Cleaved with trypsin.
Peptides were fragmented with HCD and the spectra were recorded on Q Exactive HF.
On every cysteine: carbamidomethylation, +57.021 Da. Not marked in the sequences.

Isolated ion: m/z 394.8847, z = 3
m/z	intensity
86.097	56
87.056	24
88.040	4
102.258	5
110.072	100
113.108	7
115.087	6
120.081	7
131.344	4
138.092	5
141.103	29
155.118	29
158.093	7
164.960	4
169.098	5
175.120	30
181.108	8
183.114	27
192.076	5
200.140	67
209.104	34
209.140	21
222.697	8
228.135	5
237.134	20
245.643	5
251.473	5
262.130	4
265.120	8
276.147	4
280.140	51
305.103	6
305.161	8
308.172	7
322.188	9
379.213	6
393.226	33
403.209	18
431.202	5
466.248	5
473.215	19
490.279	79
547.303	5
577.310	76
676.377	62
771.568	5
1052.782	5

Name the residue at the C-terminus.
Residue: arginine (R).

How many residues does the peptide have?
It contains 11 residues.

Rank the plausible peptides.
#1 NLAAHVSPAFR	very high

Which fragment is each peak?
86.097  imm(L/I)
87.056  a1
110.072  imm(H)
120.081  imm(F)
141.103  internal PA-CO
158.093  y1-NH3
169.098  internal PA
175.120  y1
181.108  internal AH-CO
200.140  a2
209.104  internal AH
209.140  internal HV-CO
228.135  b2
237.134  internal HV
245.643  y4++
280.140  internal AAH
305.161  y2-NH3
308.172  internal AHV
322.188  y2
379.213  internal AAHV
393.226  y3
490.279  y4
577.310  y5
676.377  y6

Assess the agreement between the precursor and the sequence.
m/z calculated: 394.8841. Resulting error: +1.5 ppm.